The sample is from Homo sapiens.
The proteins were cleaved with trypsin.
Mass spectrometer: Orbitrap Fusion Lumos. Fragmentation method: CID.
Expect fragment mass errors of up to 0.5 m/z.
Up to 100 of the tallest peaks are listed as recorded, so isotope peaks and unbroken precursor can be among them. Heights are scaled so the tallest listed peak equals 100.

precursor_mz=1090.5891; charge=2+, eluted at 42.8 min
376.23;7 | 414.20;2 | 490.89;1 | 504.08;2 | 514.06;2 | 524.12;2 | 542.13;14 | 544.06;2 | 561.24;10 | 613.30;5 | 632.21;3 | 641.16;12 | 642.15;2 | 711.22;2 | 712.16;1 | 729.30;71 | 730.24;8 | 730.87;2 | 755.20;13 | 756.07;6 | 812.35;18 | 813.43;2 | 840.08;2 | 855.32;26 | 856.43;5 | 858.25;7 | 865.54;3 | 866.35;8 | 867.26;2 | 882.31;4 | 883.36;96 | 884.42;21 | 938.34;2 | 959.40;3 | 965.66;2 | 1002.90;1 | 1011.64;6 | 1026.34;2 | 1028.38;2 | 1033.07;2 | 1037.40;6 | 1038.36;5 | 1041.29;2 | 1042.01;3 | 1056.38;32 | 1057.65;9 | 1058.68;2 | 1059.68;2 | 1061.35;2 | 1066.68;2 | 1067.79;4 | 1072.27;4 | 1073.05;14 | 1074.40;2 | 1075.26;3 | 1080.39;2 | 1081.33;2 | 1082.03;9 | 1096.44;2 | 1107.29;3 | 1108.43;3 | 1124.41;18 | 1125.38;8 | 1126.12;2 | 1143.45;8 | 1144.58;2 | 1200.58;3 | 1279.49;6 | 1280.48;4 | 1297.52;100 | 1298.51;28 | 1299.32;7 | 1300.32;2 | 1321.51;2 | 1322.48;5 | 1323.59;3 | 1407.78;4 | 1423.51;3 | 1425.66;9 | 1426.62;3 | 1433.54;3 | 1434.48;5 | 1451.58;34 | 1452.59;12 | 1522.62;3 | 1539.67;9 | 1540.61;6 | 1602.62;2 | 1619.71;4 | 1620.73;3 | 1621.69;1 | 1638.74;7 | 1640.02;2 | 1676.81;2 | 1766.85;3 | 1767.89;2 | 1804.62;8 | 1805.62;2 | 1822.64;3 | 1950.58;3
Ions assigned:
m/z 376.23: y1
m/z 504.08: y2
m/z 561.24: y3
m/z 632.21: y4
m/z 729.30: y5
m/z 858.25: y6
m/z 959.40: y7
m/z 1056.38: y8
m/z 1143.45: y9
m/z 1200.58: y10
m/z 1297.52: y11
m/z 1425.66: y13
m/z 1539.67: y14
m/z 1638.74: y15
m/z 1766.85: y16
m/z 414.20: b2
m/z 542.13: b3
m/z 641.16: b4
m/z 755.20: b5
m/z 812.35: b6
m/z 883.36: b7
m/z 1037.40: b9
m/z 1124.41: b10
m/z 1322.48: b12
m/z 1451.58: b13
m/z 1619.71: b15
m/z 1676.81: b16
m/z 1804.62: b17
m/z 711.22: y5-H2O
m/z 1279.49: y11-H2O
m/z 1522.62: y14-NH3
m/z 524.12: b3-H2O
m/z 866.35: b7-NH3
m/z 1433.54: b13-H2O
m/z 1434.48: b13-NH3
m/z 1602.62: b15-NH3
m/z 613.30: a4
m/z 855.32: a7
m/z 642.15: b4 isotope
m/z 730.24: y5 isotope
m/z 756.07: b5 isotope
m/z 813.43: b6 isotope
m/z 867.26: b7-NH3 isotope
m/z 884.42: b7 isotope
m/z 1144.58: y9 isotope
m/z 1298.51: y11 isotope
m/z 1323.59: b12 isotope
m/z 1426.62: y13 isotope
m/z 1452.59: b13 isotope
m/z 1540.61: y14 isotope
m/z 1767.89: y16 isotope
m/z 1805.62: b17 isotope
Peptide call: [+229.1629]-PSQVNGAPGSPTEPAGQK[+229.1629], probability 99%
Chemical formula: C88[13C]8H156N24[15N]2O31; Error: -0.1 ppm; Share of listed intensity explained: 81%; Bond coverage: 16 of 17; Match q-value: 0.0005; Taxon: Homo sapiens